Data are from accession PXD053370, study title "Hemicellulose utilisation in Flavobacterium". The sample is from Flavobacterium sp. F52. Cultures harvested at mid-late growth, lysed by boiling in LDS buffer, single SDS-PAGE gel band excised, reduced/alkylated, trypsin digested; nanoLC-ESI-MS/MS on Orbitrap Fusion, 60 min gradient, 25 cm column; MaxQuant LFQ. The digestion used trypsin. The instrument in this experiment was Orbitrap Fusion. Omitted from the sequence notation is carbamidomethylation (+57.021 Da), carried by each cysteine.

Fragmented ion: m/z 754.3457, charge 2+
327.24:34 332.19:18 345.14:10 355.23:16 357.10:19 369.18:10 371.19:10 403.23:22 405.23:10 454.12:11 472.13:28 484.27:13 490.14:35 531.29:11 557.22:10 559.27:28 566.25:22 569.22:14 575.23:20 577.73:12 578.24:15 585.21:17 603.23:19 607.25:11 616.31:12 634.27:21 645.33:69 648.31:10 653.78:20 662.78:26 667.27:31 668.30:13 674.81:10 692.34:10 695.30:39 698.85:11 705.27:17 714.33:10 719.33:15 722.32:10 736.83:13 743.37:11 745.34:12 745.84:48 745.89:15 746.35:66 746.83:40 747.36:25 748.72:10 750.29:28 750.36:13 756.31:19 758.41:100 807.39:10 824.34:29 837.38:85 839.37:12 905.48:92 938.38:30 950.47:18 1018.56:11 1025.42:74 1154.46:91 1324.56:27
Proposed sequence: SGDDDLFINQAANK
Reliability: fairly confident
Modified residues: none; Chemical formula: C63H98N18O25; Matched intensity: 39%; Cleavages seen: 7 of 13; Neutral mass: 1506.677 Da
Annotation: y3 332.19 | b4-H2O 357.10 | y7-NH3^2+ 371.19 | y4 403.23 | b5-H2O 472.13 | b5 490.14 | y5 531.29 | a6 575.23 | b6-H2O 585.21 | b6 603.23 | y11-NH3^2+ 616.31 | y6 645.33 | p-H2O^2+ 745.34 | p-NH3^2+ 745.84 | p-NH3^2+ isotope 746.35 | b7 750.29 | y7 758.41 | y8 905.48 | y9 1018.56
Further peaks fit a co-eluting peptide: ALGIESNEEDEFR/2 at m/z 754.85, with b4 355.23 | b5 484.27 | y4 566.25 | y5 695.30 | y6 824.34 | y7 938.38 | y8 1025.42 | y9 1154.46 | y11 1324.56